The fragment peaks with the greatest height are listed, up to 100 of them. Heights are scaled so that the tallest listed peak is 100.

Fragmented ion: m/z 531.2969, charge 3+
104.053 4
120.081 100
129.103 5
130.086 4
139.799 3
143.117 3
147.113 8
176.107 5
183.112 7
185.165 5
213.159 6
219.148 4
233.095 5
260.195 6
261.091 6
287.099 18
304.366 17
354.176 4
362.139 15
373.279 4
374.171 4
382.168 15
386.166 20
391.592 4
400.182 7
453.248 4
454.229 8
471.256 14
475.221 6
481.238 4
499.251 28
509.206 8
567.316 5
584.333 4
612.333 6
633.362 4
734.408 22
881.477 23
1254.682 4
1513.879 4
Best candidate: IGGGDVLVFTMEIIK
P(correct): 99%
Alternatives: nothing close
Monoisotopic mass: 1590.8691 Da | Precursor error: -0.2 ppm | Share of listed intensity explained: 78% | Cleavages seen: 9 of 14 | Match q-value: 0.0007 | Order taken from the database: I1-D5, M11-E12
Identified fragments: [(147.113, "y1"), (260.195, "y2"), (373.279, "y3"), (633.362, "y5"), (734.408, "y6"), (881.477, "y7"), (400.182, "b5"), (499.251, "b6"), (612.333, "b7"), (129.103, "y1-H2O"), (130.086, "y1-NH3"), (382.168, "b5-H2O"), (481.238, "b6-H2O"), (143.117, "a2"), (471.256, "a6"), (185.165, "VL-CO internal"), (213.159, "VL internal"), (233.095, "TM internal"), (261.091, "ME internal"), (287.099, "GGGD internal"), (362.139, "TME internal"), (374.171, "MEI internal"), (475.221, "TMEI internal"), (509.206, "FTME internal"), (104.053, "immonium M"), (120.081, "immonium F")]

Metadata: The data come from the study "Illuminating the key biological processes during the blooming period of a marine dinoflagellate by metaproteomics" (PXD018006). Sample: Prorocentrum donghaiense. Sample details: material: cells (field phytoplankton); setting: coastal sea, dinoflagellate bloom area; extract: tryptic peptides, high-pH reversed-phase fraction. The enzyme used for digestion was trypsin. These are HCD spectra acquired on Q Exactive HF.